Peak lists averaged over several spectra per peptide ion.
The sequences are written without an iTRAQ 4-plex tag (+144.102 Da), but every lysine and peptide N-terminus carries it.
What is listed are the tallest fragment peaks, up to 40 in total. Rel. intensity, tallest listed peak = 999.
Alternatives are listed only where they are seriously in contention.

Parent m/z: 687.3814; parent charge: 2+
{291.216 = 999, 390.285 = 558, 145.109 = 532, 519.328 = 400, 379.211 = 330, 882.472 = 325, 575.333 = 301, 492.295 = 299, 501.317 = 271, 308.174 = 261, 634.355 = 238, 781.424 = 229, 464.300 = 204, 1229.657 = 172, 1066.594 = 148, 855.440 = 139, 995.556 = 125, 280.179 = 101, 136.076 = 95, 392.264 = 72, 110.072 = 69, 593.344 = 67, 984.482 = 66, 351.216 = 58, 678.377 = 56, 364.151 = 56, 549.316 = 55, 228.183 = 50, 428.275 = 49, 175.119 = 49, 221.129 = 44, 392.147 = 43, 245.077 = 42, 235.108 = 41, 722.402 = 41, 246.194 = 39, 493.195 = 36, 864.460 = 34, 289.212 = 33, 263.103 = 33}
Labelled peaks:
136.076  imm(Y)
145.109  intact tag
235.108  int FD-CO
245.077  int DE
263.103  int FD
280.179  a1
291.216  y1
308.174  b1
351.216  a2
364.151  int TFD
379.211  b2
390.285  y2
392.147  int FDE
464.300  a3
492.295  b3
493.195  int TFDE
501.317  y3-H2O
519.328  y3
575.333  b4-H2O
593.344  b4
634.355  y4
678.377  p-H2O++
722.402  b5-H2O
781.424  y5
855.440  b6
864.460  y6-H2O
882.472  y6
984.482  b7
995.556  y7
1066.594  y8
Possible identities: {"YALTFDEVK": 0.99}
Chemical formula: C59[13C]6H100N12[15N]2O18 | Monoisotopic mass: 1372.7482 Da | Bond coverage: 8 of 8 | Order taken from the database: none

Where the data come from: In terms of species, the sample is from Plasmodium falciparum. Fragmented using HCD.